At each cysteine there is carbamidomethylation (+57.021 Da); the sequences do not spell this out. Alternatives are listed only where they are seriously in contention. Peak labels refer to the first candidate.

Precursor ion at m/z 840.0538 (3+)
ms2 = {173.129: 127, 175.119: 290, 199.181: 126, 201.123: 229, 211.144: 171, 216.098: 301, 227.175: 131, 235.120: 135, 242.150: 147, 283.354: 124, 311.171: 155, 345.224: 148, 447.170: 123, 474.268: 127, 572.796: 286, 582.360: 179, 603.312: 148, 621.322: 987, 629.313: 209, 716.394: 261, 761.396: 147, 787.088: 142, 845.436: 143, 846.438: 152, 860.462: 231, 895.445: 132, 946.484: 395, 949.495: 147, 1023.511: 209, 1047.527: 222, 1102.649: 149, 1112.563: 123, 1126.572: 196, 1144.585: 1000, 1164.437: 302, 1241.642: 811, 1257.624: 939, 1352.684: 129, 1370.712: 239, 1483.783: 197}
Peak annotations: [(175.119, "y1"), (211.144, "internal-LP"), (345.224, "y3"), (447.170, "b3"), (474.268, "y4"), (572.796, "y10++"), (603.312, "y5"), (621.322, "y11++"), (716.394, "y6"), (845.436, "y7"), (846.438, "y7 13C"), (946.484, "y8"), (1047.527, "y9"), (1126.572, "y10-H2O"), (1144.585, "y10"), (1164.437, "b9"), (1241.642, "y11")]
Best match: WMEACLDEELPPTTELEEGLR 60% or WMEACLEEDLPPTTELEEGLR 40%
Different peptides fit this precursor.
Neutral mass: 2517.140 Da

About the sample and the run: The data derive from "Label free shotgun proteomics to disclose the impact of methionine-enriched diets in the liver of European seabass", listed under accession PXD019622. The analysed material came from Dicentrarchus labrax. Proteins were proteolysed with trypsin. The mass spectrometer used for acquisition was Q Exactive.